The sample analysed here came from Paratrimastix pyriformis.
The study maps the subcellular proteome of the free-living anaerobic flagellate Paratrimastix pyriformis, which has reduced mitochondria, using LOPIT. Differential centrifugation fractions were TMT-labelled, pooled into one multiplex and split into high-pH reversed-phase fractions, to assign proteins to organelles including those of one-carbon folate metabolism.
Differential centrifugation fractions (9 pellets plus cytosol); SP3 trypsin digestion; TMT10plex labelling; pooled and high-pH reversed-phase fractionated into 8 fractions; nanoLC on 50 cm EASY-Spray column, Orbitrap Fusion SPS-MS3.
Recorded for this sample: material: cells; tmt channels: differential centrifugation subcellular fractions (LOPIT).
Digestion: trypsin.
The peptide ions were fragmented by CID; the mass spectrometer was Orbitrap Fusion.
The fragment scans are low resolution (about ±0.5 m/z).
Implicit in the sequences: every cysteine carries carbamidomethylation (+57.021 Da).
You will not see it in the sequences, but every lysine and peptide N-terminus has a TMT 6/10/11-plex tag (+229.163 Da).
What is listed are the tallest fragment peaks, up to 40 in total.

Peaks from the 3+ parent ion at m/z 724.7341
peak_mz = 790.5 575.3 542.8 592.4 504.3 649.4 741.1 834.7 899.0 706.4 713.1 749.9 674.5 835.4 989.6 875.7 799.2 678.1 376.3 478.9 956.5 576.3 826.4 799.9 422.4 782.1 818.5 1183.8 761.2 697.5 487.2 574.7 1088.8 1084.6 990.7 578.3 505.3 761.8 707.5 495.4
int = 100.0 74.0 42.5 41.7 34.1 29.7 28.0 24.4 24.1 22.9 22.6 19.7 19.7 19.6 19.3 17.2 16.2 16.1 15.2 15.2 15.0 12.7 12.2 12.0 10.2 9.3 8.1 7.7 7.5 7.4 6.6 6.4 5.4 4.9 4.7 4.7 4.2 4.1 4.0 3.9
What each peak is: {"y1": 376.3, "y2": 504.3, "y3": 575.3, "y4": 674.5, "y6": 818.5, "y7": 875.7, "y8": 989.6, "y8 2+": 495.4, "y9": 1088.8, "b5 2+": 422.4, "b6": 956.5, "b6 2+": 478.9, "b7": 1084.6, "b7 2+": 542.8, "b8": 1183.8, "b8 2+": 592.4, "b9 2+": 649.4, "b10 2+": 678.1, "b11 2+": 706.4, "b12 2+": 749.9, "b13 2+": 799.9, "b14 2+": 835.4, "b15 2+": 899.0, "b11-H2O 2+": 697.5, "b12-H2O 2+": 741.1, "b13-H2O 2+": 790.5, "y2 isotope": 505.3, "y3 isotope": 576.3, "y8 isotope": 990.7}
Proposed peptide: SHIM(ox)EIQVNGGSVAQK (0.99)
PTMs: oxidation on M4; Theoretical neutral mass: 2171.1774 Da; Precursor mass error: +1.4 ppm; Explained intensity: 84%; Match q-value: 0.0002; Protein: 60S ribosomal protein L3 (PAPYR_9099, A0ABQ8UBZ4); Residues: 171-186; Neutral mass: 2171.180 Da